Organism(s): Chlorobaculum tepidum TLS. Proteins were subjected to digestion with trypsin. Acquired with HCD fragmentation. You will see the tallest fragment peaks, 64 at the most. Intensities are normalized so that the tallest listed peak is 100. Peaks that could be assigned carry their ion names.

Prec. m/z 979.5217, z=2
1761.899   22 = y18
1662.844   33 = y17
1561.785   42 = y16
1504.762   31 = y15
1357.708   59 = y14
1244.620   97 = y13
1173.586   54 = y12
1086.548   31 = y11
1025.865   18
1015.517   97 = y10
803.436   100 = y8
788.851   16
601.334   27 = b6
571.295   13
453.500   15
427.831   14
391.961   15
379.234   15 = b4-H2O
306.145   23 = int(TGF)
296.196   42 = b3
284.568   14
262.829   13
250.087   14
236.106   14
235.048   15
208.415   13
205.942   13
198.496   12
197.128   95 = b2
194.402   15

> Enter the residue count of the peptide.
Peptide length = 20 residues.

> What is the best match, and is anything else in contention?
PVVTGFIASAPDGSVTNLGR
Confidence in the match: 99%
Runners-up: nothing close

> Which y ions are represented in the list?
y8, y10, y11, y12, y13, y14, y15, y16, y17 and y18.

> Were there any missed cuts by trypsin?
No missed cleavages.

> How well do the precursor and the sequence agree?
Against the calculated m/z of 979.5207, the error is +1.0 ppm.

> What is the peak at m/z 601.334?
m/z 601.334 corresponds to b6, i.e. the first 6 residues (PVVTGF), charge 1+.